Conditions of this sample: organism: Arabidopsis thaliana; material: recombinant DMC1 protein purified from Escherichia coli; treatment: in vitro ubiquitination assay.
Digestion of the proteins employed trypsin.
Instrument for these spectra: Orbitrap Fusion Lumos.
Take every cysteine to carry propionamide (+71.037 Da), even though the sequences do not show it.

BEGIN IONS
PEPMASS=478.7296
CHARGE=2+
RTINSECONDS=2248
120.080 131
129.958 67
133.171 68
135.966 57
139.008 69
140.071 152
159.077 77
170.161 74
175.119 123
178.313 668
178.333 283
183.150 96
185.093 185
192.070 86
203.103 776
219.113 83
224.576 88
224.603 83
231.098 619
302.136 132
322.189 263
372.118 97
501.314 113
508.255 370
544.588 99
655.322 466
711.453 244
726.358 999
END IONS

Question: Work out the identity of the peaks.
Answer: 175.119: y1 | 322.189: y2 | 508.255: y4 | 655.322: y5 | 726.358: y6 | 231.098: b2 | 302.136: b3 | 203.103: a2 | 219.113: AF internal | 120.080: Imm-F

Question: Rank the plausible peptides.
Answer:
* TEAFGEFR | 99%

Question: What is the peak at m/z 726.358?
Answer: That peak, m/z 726.358, is y6: the last 6 residues (AFGEFR), charge 1+.

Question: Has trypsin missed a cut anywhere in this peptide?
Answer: Missed sites: 0.

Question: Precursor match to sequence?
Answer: +4.9 ppm, based on a calculated m/z of 478.7272.